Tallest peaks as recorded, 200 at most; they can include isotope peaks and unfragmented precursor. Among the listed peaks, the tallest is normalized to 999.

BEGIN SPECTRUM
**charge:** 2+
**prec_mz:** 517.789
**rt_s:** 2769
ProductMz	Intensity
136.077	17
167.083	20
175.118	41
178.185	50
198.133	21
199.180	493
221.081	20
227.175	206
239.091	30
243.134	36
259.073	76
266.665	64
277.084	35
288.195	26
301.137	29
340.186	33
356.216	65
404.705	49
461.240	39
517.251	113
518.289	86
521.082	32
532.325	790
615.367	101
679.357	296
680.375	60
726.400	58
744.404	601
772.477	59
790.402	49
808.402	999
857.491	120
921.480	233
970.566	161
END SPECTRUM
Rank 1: LLEM[+15.9949]PFIR
Confidence: confident
Modified residues: oxidation on M4
Chemical formula: C48H79N11O12S
Calculated monoisotopic mass: 1033.5630 Da
Intensity explained: 80%
Cleavages seen: 5 of 7
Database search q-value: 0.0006
Source protein: mitogen-activated protein kinase kinase (Mkk4, Q7KPX5)
Position in protein: 381-388
Protein's organism: Drosophila melanogaster
Order taken from the database: P5-I7
Peaks accounted for: 808.402 y6, 532.325 y4, 744.404 y6-CH4SO, 199.180 a2, 679.357 y5, 921.480 y7, 227.175 b2, 259.073 int EM[+15.9949]-H2O, 356.216 b3, 266.665 y4 2+, 790.402 y6-H2O, 404.705 y6 2+, 175.118 y1, 461.240 y7 2+, 243.134 int LE, 277.084 int EM[+15.9949], 340.186 y5 2+

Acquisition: Taxon: Drosophila melanogaster. Sample details: strain: S2 cells; material: nuclear extract; extract: immunoprecipitation eluate. Digestion was done with trypsin. Mass spectrometer: Orbitrap Fusion Lumos.